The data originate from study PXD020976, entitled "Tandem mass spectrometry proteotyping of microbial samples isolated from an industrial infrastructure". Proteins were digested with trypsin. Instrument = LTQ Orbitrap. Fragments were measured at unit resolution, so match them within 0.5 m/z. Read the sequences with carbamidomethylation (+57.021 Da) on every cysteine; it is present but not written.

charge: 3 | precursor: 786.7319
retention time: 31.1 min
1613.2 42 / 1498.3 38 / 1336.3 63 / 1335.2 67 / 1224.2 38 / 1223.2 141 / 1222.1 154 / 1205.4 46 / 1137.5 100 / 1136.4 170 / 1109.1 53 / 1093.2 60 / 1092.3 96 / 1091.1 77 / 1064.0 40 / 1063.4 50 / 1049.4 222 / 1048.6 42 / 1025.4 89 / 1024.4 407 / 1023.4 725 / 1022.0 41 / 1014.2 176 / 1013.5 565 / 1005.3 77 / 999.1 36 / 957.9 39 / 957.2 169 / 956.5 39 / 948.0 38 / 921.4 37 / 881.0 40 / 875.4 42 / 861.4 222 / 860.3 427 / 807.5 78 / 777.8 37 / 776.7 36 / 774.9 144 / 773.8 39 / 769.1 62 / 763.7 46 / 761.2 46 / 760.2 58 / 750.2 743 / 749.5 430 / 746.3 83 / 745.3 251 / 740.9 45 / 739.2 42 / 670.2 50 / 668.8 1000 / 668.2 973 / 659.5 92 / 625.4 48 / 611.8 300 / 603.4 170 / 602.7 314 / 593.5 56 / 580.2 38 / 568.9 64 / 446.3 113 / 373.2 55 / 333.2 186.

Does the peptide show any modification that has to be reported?
No, none to report.

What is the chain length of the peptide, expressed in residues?
20 residues.

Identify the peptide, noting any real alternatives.
* QQNLLYDFSLIYDPMAIASR (prob. 0.99)

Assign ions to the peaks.
333.2 [y3]; 373.2 [y7++]; 446.3 [y4]; 568.9 [y10++]; 580.2 [b5-NH3]; 602.7 [b10-H2O++]; 611.8 [b10++]; 625.4 [y11++]; 668.2 [b11++]; 668.8 [y12++]; 740.9 [b12-H2O++]; 745.3 [y7]; 746.3 [y7 isotope]; 750.2 [b12++]; 760.2 [b6]; 807.5 [b13++]; 860.3 [y8]; 861.4 [y8 isotope]; 875.4 [b7]; 921.4 [b15++]; 948.0 [b16-H2O++]; 957.2 [b16++]; 1013.5 [b17++]; 1023.4 [y9]; 1024.4 [y9 isotope]; 1049.4 [b18++]; 1092.3 [b9-NH3 or b19++]; 1136.4 [y10]; 1137.5 [y10 isotope]

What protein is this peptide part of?
Outer membrane porin protein (R38712_02872, A0ABM9IP99, Ralstonia pickettii), residues 119 to 138 (not unique: other genes encoding it, 1).

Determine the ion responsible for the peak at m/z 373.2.
That's y7++ at m/z 373.2, in other words the last 7 residues (PMAIASR), charge 2+.

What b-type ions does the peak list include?
b6, b7, b10, b11, b12, b13, b15, b16, b17 and b18.

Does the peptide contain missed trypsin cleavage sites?
Count: 0.